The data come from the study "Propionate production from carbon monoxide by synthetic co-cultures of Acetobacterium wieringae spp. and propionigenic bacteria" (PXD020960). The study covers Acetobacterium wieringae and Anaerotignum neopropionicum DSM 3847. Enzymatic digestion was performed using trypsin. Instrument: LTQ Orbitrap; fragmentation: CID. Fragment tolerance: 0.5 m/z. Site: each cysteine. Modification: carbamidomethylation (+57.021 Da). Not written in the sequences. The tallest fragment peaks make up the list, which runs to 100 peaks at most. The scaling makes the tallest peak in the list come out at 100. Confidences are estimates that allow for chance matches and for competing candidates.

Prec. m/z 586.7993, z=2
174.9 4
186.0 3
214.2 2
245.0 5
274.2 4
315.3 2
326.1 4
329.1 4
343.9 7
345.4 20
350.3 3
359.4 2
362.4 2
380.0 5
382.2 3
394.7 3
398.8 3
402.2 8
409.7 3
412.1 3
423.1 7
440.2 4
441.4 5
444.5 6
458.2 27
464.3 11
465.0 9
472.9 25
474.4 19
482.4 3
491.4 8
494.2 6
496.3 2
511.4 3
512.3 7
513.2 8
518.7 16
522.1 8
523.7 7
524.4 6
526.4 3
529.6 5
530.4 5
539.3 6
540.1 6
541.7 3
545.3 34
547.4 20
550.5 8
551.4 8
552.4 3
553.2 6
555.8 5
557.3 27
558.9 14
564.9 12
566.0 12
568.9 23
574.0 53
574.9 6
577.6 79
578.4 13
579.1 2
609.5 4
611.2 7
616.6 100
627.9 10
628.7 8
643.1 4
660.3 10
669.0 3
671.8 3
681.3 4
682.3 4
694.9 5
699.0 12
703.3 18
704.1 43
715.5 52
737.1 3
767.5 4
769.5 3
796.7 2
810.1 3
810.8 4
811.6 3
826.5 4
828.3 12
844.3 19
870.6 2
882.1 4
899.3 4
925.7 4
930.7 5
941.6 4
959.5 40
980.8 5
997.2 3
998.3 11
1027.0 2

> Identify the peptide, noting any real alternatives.
  VNDEVAAEAVR | 99%

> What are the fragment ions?
214.2 b2; 274.2 y2; 329.1 b3; 345.4 y3; 440.2 b4-H2O; 458.2 b4; 474.4 y4; 539.3 b5-H2O; 545.3 y5; 557.3 b5; 577.6 precursor-H2O++; 611.2 b6-NH3; 616.6 y6; 715.5 y7; 826.5 y8-H2O; 828.3 b8; 844.3 y8; 899.3 b9; 941.6 y9-H2O; 959.5 y9; 998.3 b10

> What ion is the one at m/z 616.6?
The m/z 616.6 peak is y6, meaning the last 6 residues (AAEAVR), charge 1+.

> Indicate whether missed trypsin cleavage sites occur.
None were missed.